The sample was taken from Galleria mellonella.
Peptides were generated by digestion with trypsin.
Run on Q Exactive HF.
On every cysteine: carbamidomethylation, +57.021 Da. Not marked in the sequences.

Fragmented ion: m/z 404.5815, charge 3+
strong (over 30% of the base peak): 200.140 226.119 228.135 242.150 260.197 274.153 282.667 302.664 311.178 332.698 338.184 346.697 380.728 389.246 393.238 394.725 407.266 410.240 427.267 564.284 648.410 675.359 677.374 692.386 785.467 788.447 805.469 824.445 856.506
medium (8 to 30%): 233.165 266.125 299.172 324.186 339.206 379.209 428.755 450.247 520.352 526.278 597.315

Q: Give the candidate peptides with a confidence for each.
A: KNIAHGALFLK, probability 98%

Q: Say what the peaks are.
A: 260.197 [y2], 407.266 [y3], 520.352 [y4], 648.410 [y6], 785.467 [y7], 393.238 [y7++], 856.506 [y8], 428.755 [y8++], 427.267 [b4], 282.667 [b5++], 311.178 [b6++], 692.386 [b7], 346.697 [b7++], 805.469 [b8], 226.119 [b2-NH3], 339.206 [b3-NH3], 410.240 [b4-NH3], 274.153 [b5-NH3++], 302.664 [b6-NH3++], 675.359 [b7-NH3], 338.184 [b7-NH3++], 788.447 [b8-NH3], 394.725 [b8-NH3++], 200.140 [int NI-CO], 228.135 [int NI], 242.150 [int GAL], 266.125 [int AHG], 299.172 [int NIA], 379.209 [int IAHG]